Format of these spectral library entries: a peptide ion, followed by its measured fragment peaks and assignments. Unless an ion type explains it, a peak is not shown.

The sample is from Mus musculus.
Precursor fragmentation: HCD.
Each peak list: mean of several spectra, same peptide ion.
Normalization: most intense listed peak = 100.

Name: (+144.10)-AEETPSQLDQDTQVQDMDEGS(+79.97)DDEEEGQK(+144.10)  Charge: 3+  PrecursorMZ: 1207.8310
<pre>
MZ 101.0714; ab 14; label immonium Q
MZ 145.1088; ab 17; label intact tag
MZ 188.1519; ab 8; label a1
MZ 216.1467; ab 14; label b1
MZ 217.0816; ab 8; label int(DT)
MZ 227.0665; ab 7; label int(DE-18)
MZ 228.1347; ab 9; label int(QV)
MZ 230.1136; ab 12; label int(TQ)
MZ 244.0932; ab 26; label int(DQ)
MZ 245.0744; ab 6; label int(DE)
MZ 291.2154; ab 69; label y1
MZ 327.1299; ab 13; label int(QDT-18)
MZ 343.1610; ab 11; label int(VQD)
MZ 345.1408; ab 7; label int(QDT)
MZ 345.1896; ab 18; label b2
MZ 359.1193; ab 9; label int(DQD)
MZ 402.2475; ab 8; label y2-17
MZ 419.2739; ab 9; label y2
MZ 474.2332; ab 56; label b3
MZ 476.2957; ab 66; label y3
MZ 541.2605; ab 11; label int(PSQLD)
MZ 557.2699; ab 47; label b4-18
MZ 575.2805; ab 100; label b4
MZ 587.3292; ab 9; label y4-18
MZ 605.3387; ab 33; label y4
MZ 716.3660; ab 7; label y5-18
MZ 734.3790; ab 24; label y5
MZ 741.3558; ab 8; label b6-18
MZ 759.3687; ab 15; label b6
MZ 859.4282; ab 7; label a7
MZ 863.4225; ab 16; label y6
MZ 869.4153; ab 22; label b7-18
MZ 870.4061; ab 8; label b7-18+i
MZ 887.4237; ab 37; label b7
MZ 978.4496; ab 15; label y7
MZ 1000.5088; ab 31; label b8
MZ 1093.4884; ab 8; label y8
MZ 1115.5380; ab 23; label b9
MZ 1219.5220; ab 33; label y10-98
MZ 1243.5969; ab 9; label b10
MZ 1348.5638; ab 10; label y11-98
MZ 1358.6177; ab 8; label b11
MZ 1463.5845; ab 11; label y12-98
</pre>
Estimated confidence: 0.98

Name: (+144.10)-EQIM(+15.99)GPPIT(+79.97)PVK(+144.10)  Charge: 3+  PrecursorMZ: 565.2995
<pre>
MZ 127.0866; ab 14; label int(GP-28)
MZ 145.1078; ab 12; label intact tag
MZ 155.0815; ab 10; label int(GP)
MZ 169.1333; ab 8; label int(PV-28)
MZ 183.1488; ab 12; label int(PI-28)
MZ 195.1130; ab 3; label int(PP)
MZ 197.1287; ab 3; label int(PV)
MZ 205.0641; ab 6; label int(M(+15.99)G)
MZ 211.1442; ab 5; label int(PI)
MZ 244.1736; ab 14; label y3^2
MZ 246.1566; ab 4; label a1
MZ 252.1342; ab 3; label int(GPP)
MZ 274.1523; ab 14; label b1
MZ 285.6924; ab 11; label y4-98^2
MZ 291.2153; ab 73; label y1
MZ 374.2147; ab 6; label a2
MZ 390.2837; ab 27; label y2
MZ 390.7585; ab 10; label y6-98^2
MZ 402.2104; ab 52; label b2
MZ 439.2854; ab 20; label y7-98^2
MZ 487.3414; ab 69; label y3
MZ 488.2787; ab 3; label y7^2
MZ 488.3387; ab 15; label y3+i
MZ 497.2809; ab 3; label b3-18
MZ 515.2952; ab 55; label b3
MZ 570.3737; ab 52; label y4-98
MZ 655.3526; ab 23; label b5-64
MZ 662.3306; ab 23; label b4
MZ 683.4573; ab 18; label y5-98
MZ 719.3515; ab 100; label b5
MZ 780.5096; ab 45; label y6-98
MZ 816.4108; ab 3; label b6
MZ 934.5792; ab 4; label y8-98
</pre>
Estimated confidence: 0.99

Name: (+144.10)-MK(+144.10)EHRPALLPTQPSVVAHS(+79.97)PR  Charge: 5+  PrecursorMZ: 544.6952
<pre>
MZ 101.0714; ab 28; label immonium Q
MZ 110.0716; ab 20; label immonium H
MZ 145.1089; ab 12; label intact tag
MZ 157.0975; ab 11; label int(PS-28)
MZ 167.0817; ab 16; label int(PS-18)
MZ 171.1129; ab 9; label int(VA)
MZ 175.1191; ab 18; label y1
MZ 181.0970; ab 12; label int(PT-18)
MZ 185.0923; ab 14; label int(PS)
MZ 199.1081; ab 8; label int(PT)
MZ 272.1719; ab 75; label y2
MZ 284.1612; ab 7; label int(PSV)
MZ 341.1922; ab 9; label y3-98
MZ 417.9131; ab 17; label b8^3
MZ 455.6080; ab 29; label b9^3
MZ 466.2584; ab 11; label y9-98^2
MZ 466.7665; ab 8; label y9-98^2+i
MZ 478.2520; ab 31; label y4-98
MZ 515.2472; ab 11; label y9^2
MZ 521.6415; ab 12; label b11^3
MZ 549.2900; ab 29; label y5-98
MZ 569.8245; ab 15; label b7^2
MZ 626.3666; ab 62; label b8^2
MZ 647.2631; ab 12; label y5
MZ 648.3598; ab 30; label y6-98
MZ 677.3899; ab 7; label b3
MZ 682.9084; ab 100; label b9^2
MZ 685.8837; ab 8; label y13-98^2
MZ 772.9546; ab 30; label b11-18^2
MZ 781.9581; ab 14; label b11^2
MZ 834.4576; ab 10; label y8-98
MZ 845.9875; ab 15; label b12^2
MZ 931.5112; ab 15; label y9-98
</pre>
Estimated confidence: 0.99

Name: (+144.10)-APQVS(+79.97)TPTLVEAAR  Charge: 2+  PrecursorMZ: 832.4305
<pre>
MZ 145.1083; ab 29; label intact tag
MZ 175.1192; ab 18; label y1
MZ 188.1511; ab 40; label a1
MZ 198.1240; ab 4; label int(PQ-28)
MZ 216.1460; ab 42; label b1
MZ 226.1189; ab 29; label int(PQ)
MZ 246.1572; ab 3; label y2
MZ 317.1937; ab 10; label y3
MZ 325.1866; ab 9; label int(PQV)
MZ 413.2633; ab 4; label a3
MZ 441.2582; ab 23; label b3
MZ 446.2367; ab 7; label y4
MZ 512.3327; ab 5; label a4
MZ 540.3263; ab 12; label b4
MZ 545.3054; ab 4; label y5
MZ 609.3467; ab 6; label b5-98
MZ 675.8739; ab 39; label y13-98^2
MZ 724.8611; ab 4; label y13^2
MZ 725.3622; ab 5; label y13^2+i
MZ 783.4421; ab 100; label precursor-98^2
MZ 856.4901; ab 29; label y8
MZ 957.5452; ab 9; label y9
MZ 1026.5598; ab 24; label y10-98
MZ 1125.6310; ab 29; label y11-98
MZ 1253.6910; ab 5; label y12-98
MZ 1350.7397; ab 51; label y13-98
</pre>
Estimated confidence: 0.90
Other contenders: (+144.10)-APQVST(+79.97)PTLVEAAR 0.05